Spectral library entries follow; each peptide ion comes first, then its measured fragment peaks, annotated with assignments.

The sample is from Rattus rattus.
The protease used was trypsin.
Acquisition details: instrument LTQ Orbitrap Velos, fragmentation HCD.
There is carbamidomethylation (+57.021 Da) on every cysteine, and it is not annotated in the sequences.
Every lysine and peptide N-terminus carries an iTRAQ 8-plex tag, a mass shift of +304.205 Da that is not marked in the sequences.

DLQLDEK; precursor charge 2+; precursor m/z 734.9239
(139.087,0.04)
(141.094,0.09)
(143.101,0.09)
(145.108,0.10)
(147.109,0.09)
(149.117,0.04)
(159.104,0.05)
(161.111,0.05)
(163.111,0.04)
(188.110,0.04)
(201.184,0.46)
(203.184,0.27)
(205.190,0.13)
(219.194,0.21)
(221.194,0.12)
(223.201,0.06)
(305.209,0.08) <intact tag>
(322.236,0.05)
(418.293,0.05)
(419.233,0.05)
(420.236,1.00) <b1+>
(429.089,0.04)
(445.120,0.47)
(451.315,0.17) <y1+>
(505.326,0.09) <a2+>
(533.320,0.25) <b2+>
(550.347,0.08)
(562.347,0.07) <y2-H2O+>
(580.358,0.18) <y2+>
(633.385,0.08) <a3+>
(661.379,0.42) <b3+>
(695.384,0.09) <y3+>
(746.476,0.04) <a4+>
(774.464,0.10) <b4+>
(808.470,0.07) <y4+>
(889.491,0.26) <b5+>
(1018.535,0.09) <b6+>
(1036.550,0.04)
(1049.611,0.06) <y6+>
(1164.640,0.18)
Match probability: 0.99

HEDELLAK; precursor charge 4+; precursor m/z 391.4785
(102.055,0.04) <immonium E>
(110.071,0.08) <immonium H>
(130.086,0.04)
(141.094,0.04)
(143.101,0.04)
(145.103,0.05)
(153.109,0.09)
(201.184,0.19)
(203.183,0.09)
(205.190,0.04)
(215.070,0.08)
(219.194,0.11)
(221.194,0.05)
(221.638,0.18) <b1++>
(245.077,0.05) <int. ED>
(271.144,0.23)
(286.159,0.15) <b2++>
(289.154,0.20)
(305.210,0.06) <intact tag>
(334.668,0.06) <b3-H2O++>
(343.173,0.04)
(343.673,0.89) <b3++>
(394.196,0.28)
(399.188,0.06) <b4-H2O++>
(407.692,0.04)
(408.193,1.00) <b4++>
(414.273,0.05) <a1+>
(442.269,0.17) <b1+>
(444.597,0.06)
(445.120,0.05)
(445.254,0.10)
(450.738,0.06)
(451.315,0.37) <y1+>
(464.736,0.15) <b5++>
(522.352,0.19) <y2+>
(571.311,0.05) <b2+>
(686.338,0.10) <b3+>
(787.383,0.04) <a4+>
(815.381,0.21) <b4+>
(928.465,0.05) <b5+>
Match probability: 0.99

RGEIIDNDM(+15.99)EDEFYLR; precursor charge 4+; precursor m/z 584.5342
(102.055,0.07) <immonium E>
(136.076,0.06) <immonium Y>
(175.119,0.11) <y1+>
(245.077,0.06) <int. ED>
(272.172,0.10)
(288.203,0.11) <y2+>
(380.733,0.10) <b4++>
(437.275,0.20) <b5++>
(445.120,0.12)
(449.890,0.07)
(451.267,0.26) <y3+>
(477.244,0.07)
(494.788,0.29) <b6++>
(509.583,0.06)
(509.915,0.07)
(515.587,0.13)
(551.810,0.31) <b7++>
(559.529,0.06)
(559.782,0.09)
(560.028,0.07)
(564.032,0.15)
(564.282,0.19)
(568.534,0.28) <parent-CH4SO++++>
(568.784,0.32) <parent-CH4SO++++ iso1>
(598.335,0.37) <y4+>
(600.319,0.07) <b8-H2O++>
(600.813,0.11) <b8-NH3++>
(608.826,0.05)
(609.323,1.00) <b8++>
(682.841,0.21) <b9++>
(709.366,0.08) <y5-H2O+>
(727.377,0.29) <y5+>
(740.375,0.13)
(747.365,0.07) <b10++>
(804.875,0.11) <b11++>
(842.404,0.35) <y6+>
(869.398,0.12) <b12++>
(942.930,0.06) <b13++>
(953.437,0.07) <y7-H2O+>
(971.447,0.20) <y7+>
Match probability: 0.99